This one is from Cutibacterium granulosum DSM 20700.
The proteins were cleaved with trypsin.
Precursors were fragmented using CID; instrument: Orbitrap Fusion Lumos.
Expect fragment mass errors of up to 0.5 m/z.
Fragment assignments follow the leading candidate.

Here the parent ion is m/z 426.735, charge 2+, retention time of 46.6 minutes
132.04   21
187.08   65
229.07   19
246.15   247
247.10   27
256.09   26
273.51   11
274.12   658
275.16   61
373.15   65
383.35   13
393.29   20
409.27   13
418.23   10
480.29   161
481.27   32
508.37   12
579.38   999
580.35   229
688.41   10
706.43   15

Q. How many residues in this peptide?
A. Number of residues: 7.

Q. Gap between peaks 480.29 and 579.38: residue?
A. The separation is 99.09, consistent with valine (V) at residue mass 99.07.

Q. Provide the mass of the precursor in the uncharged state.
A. Take the m/z, subtract 1.00728, multiply what remains by 2, and you get 851.455 Da.

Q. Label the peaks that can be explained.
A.
* 393.29 = y3+
* 480.29 = y4+
* 579.38 = y5+
* 274.12 = b2+
* 373.15 = b3+
* 706.43 = b6+
* 256.09 = b2-H2O+
* 246.15 = y2+ or a2+
* 481.27 = y4+ iso1
* 580.35 = y5+ iso1

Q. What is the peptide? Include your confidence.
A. SWVSFVK
Conf.: very high
Runners-up: none